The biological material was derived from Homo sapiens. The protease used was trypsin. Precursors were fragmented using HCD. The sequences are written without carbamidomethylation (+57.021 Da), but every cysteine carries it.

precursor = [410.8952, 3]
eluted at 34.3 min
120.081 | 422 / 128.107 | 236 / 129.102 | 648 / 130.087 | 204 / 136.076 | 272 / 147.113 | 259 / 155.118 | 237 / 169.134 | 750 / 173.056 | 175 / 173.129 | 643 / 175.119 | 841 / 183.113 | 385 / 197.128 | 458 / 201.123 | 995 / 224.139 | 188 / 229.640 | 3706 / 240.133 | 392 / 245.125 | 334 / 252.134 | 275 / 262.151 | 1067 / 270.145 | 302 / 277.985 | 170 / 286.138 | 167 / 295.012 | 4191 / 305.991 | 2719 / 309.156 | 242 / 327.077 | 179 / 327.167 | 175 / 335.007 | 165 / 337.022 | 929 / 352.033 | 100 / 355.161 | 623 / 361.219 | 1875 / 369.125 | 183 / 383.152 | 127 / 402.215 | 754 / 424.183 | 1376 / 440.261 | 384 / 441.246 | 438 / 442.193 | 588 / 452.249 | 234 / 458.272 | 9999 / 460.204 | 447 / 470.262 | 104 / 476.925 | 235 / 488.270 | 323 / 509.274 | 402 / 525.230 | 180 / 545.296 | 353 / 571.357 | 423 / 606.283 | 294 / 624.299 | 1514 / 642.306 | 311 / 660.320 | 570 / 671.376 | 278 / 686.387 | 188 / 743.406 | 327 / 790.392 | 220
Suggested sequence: VTSSLGDIPVSR
Certainty: near certain, 99%
Molecular formula: C52H91N15O19; Precursor mass error: +1.8 ppm; Cleavages seen: 8 of 11; Protein's organism: Homo sapiens; Order not fixed by the main ion series: V1-T2, S3-L5
Marked peaks:
ion	m/z
int. PV-CO	169.13
int. GD	173.06
a2	173.13
y1	175.12
b2-H2O	183.11
int. PV	197.13
b2	201.12
y4²⁺	229.64
y2-NH3	245.13
y2	262.15
b3-H2O	270.15
int. LGD	286.14
y3	361.22
y4-H2O	440.26
y4-NH3	441.25
y4	458.27
b5-H2O	470.26
b5	488.27
b6	545.30
y5	571.36
b7-H2O	642.31
b7	660.32
y6	686.39
y7	743.41